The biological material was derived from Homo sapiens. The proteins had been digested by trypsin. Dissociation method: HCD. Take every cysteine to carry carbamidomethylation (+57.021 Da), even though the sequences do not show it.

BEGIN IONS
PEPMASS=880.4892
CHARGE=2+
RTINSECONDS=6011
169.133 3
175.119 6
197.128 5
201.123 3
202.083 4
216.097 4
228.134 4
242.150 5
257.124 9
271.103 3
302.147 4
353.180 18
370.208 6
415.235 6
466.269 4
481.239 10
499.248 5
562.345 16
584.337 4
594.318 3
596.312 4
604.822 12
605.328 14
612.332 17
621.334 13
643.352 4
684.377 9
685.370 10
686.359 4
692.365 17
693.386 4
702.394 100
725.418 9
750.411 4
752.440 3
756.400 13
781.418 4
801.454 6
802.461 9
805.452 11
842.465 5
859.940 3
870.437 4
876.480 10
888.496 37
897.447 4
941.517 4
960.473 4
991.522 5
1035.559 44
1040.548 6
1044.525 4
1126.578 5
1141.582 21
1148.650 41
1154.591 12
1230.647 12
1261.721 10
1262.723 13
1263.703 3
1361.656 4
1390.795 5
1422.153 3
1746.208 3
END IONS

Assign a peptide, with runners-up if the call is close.
ELQQLLFSVPPGYLR
Confidence: 99%
Alternatives: -

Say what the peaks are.
175.119: y1+; 702.394: y6+; 801.454: y7+; 888.496: y8+; 1035.559: y9+; 1148.650: y10+; 1261.721: y11+; 499.248: b4+; 612.332: b5+; 725.418: b6+; 685.370: y6-NH3+; 750.411: y13-H2O++; 353.180: b3-H2O+; 481.239: b4-H2O+; 594.318: b5-H2O+; 941.517: b8-H2O+; 584.337: a5+; 169.133: internal VP-CO; 197.128: internal VP; 242.150: internal LQ; 257.124: internal QQ; 370.208: internal LQQ; 1262.723: y11+ isotope